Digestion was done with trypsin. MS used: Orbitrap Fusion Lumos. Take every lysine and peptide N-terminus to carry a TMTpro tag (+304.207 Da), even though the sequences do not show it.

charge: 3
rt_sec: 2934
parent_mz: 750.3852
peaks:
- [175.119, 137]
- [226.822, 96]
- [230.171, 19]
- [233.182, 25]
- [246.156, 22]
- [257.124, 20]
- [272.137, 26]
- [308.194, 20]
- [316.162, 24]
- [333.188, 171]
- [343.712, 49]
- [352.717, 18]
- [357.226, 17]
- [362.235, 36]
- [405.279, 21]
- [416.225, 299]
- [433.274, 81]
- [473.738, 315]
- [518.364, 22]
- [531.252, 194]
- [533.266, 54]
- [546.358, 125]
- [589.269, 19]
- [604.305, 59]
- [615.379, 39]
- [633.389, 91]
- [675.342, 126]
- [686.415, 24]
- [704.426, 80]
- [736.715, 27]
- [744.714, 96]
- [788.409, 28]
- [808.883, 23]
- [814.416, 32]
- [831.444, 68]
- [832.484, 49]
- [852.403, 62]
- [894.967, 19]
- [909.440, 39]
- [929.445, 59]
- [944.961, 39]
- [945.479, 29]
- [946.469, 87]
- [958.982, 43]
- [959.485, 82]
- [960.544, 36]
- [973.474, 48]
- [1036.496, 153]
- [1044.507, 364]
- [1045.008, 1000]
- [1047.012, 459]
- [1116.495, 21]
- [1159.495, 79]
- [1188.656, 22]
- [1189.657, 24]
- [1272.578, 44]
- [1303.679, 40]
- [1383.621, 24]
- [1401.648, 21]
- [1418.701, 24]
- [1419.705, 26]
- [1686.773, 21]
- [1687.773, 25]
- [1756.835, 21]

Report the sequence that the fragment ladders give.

Taking the precursor at m/z 750.3852 with its charge of 3+, we get a neutral mass of 2248.134 Da.

The y series goes from the C-terminus, and its starting value is water plus a proton (19.018):
y1 175.119: +156.101 = R
y2 246.156: +71.037 = A
y3 333.188: +87.032 = S
y5 533.266: +200.078 = possibly A + E, or C + P (order not shown)
y6 604.305: +71.039 = A
y7 675.342: +71.037 = A
y8 831.444: +156.102 = R
y9 946.469: +115.025 = D
From: last y ion; to: whole peptide (MH+); difference: 1302.67 = a gap, left open

Stepping through the b ions from the N-terminus, beginning from a proton (1.007):
b1 362.235: +361.228 = G with the terminal +304.21
b2 433.274: +71.039 = A
b3 546.358: +113.084 = L/I
b4 633.389: +87.031 = S
b5 704.426: +71.037 = A
b6 832.484: +128.058 = Q
b7 960.544: +128.060 = Q
b9 1188.656: +228.112 = possibly D + L/I, or E + V, or M + P (order not shown)
b10 1303.679: +115.023 = D
b11 1418.701: +115.022 = D

Combined: GALSAQQ[228.112]DDRAA[200.078]SAR. These steps give only the mass of each gap. Leu and Ile weigh the same, so both are written L.

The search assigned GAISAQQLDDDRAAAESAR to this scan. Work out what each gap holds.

LD weighs 228.111, for the gap of 228.112.
AE weighs 200.080, for the gap of 200.078.
The peptide's calculated mass is 2248.137 Da.

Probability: 99%
Fragment matches: y9++ 473.738 | y8++ 416.225 | y10++ 531.252 | y3 333.188 | y1 175.119 | y7 675.342 | b3 546.358 | parent-NH3+++ 744.714 | b4 633.389 | y9 946.469 | b16++ isotope 959.485 | b2 433.274 | b5 704.426 | y11-NH3 1159.495 | y8 831.444 | y16++ 852.403 | y6 604.305 | y9-NH3 929.445 | y5 533.266 | b6 832.484 | y12-NH3 1272.578 | b16++ 958.982 | b10 1303.679 | b4-H2O 615.379 | b7 960.544 | b1 362.235 | y8-NH3 814.416 | b11 isotope 1419.705 | internal DR 272.137 | y16-NH3 isotope 1687.773 | b5-H2O 686.415 | b11 1418.701 | y3-NH3 316.162 | b9 isotope 1189.657 | y15++ 808.883 | y2 246.156 | b9 1188.656 | a3 518.364 | y16-NH3 1686.773 | a2 405.279 | internal QQ 257.124